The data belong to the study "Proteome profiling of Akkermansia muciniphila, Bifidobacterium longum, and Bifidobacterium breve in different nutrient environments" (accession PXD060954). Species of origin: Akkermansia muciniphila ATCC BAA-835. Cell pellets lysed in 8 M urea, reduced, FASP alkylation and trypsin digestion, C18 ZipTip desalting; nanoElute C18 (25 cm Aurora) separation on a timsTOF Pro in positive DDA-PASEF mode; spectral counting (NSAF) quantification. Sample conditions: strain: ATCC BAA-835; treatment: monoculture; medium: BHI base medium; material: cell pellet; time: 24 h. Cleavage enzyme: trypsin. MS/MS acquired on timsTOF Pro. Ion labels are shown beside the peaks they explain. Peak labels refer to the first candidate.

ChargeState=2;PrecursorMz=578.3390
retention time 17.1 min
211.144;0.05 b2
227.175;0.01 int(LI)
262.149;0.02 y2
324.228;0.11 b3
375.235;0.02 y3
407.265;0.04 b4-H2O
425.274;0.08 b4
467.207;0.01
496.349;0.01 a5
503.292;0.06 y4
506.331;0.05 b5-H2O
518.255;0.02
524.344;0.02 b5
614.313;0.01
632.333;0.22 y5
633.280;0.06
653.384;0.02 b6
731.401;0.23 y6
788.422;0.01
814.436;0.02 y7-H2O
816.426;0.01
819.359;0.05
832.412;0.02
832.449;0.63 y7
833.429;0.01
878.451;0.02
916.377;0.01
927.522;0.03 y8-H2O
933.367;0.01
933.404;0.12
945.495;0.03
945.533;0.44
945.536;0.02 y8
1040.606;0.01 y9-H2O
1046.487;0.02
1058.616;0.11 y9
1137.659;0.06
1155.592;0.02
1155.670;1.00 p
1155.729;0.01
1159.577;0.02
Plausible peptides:
* PLITVEQISR (0.99)
Mods: none
Molecular formula: C51H90N14O16
Precursor mass error: -2.1 ppm
Matched intensity: 74%
Bonds covered: 8 of 9
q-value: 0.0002
Protein match: 2-C-methyl-D-erythritol 4-phosphate cytidylyltransferase (Amuc_0068, B2ULC4)
Protein positions: 106-115
Taxon: Akkermansia muciniphila